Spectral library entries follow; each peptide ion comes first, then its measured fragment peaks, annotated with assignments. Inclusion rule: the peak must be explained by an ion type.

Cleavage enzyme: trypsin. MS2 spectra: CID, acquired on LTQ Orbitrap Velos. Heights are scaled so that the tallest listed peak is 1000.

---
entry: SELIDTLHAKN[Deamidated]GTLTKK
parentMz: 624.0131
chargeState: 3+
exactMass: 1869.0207
peaks:
  189.087: 45  # a2+
  217.082: 151  # b2+
  330.166: 191  # b3+
  415.256: 47  # a4+
  443.249: 57  # b4+
  481.288: 49  # y9++
  549.818: 44  # y10++
  551.989: 272  # y15+++
  647.410: 46  # y6+
  656.883: 96  # y12++
  705.390: 42  # y13-H2O++
  714.395: 501  # y13++
  761.930: 55  # y14-H2O++
  762.436: 81  # y7+
  770.938: 694  # y14++
  818.480: 74  # y15-H2O++
  827.481: 1000  # y15++
Estimated probability: 0.98

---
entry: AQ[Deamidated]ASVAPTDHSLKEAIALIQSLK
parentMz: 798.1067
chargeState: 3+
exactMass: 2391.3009
peaks:
  272.124: 52  # b3+
  341.147: 42  # b4-H2O+
  347.230: 51  # y3+
  430.231: 27  # a5+
  440.214: 202  # b5-H2O+
  458.222: 59  # b5+
  475.285: 51  # y4+
  511.250: 115  # b6-H2O+
  529.263: 62  # b6+
  588.371: 144  # y5+
  607.381: 34  # y11++
  654.333: 55  # b13++
  701.455: 136  # y6+
  707.735: 129  # y20+++
  718.853: 84  # b14++
  731.414: 344  # y21+++
  745.368: 31  # b15-H2O++
  745.867: 127  # b15-NH3++
  754.372: 169  # b15++
  772.494: 259  # y7+
  775.970: 68  # y14++
  846.435: 89  # b17++
  846.936: 112  # b17++ isotope
  885.577: 182  # y8+
  902.977: 121  # b18++
  923.526: 48  # y17-H2O++
  932.530: 895  # y17++
  956.620: 61  # y9+
  959.050: 51  # y18-H2O++
  968.049: 1000  # y18++
  1017.586: 284  # y19++
  1023.544: 60  # b20++
  1061.097: 239  # y20++
  1085.657: 83  # y10+
  1096.620: 301  # y21++
  1179.562: 55  # b12+
Estimated probability: 0.98

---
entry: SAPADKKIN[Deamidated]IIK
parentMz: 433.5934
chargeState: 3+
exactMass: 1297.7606
peaks:
  129.102: 12  # y1-H2O+
  131.081: 58  # a2+
  159.076: 58  # b2+
  260.197: 13  # y2+
  284.124: 80  # internal PAD
  373.280: 18  # y3+
  380.904: 670  # y10+++
  404.584: 10  # y11+++
  420.782: 56  # y7-NH3++
  442.194: 16  # b5+
  463.750: 14  # b9++
  522.325: 12  # y9++
  561.846: 19  # y10-H2O++
  570.853: 1000  # y10++
  601.391: 12  # y5+
  729.486: 25  # y6+
Estimated probability: 0.98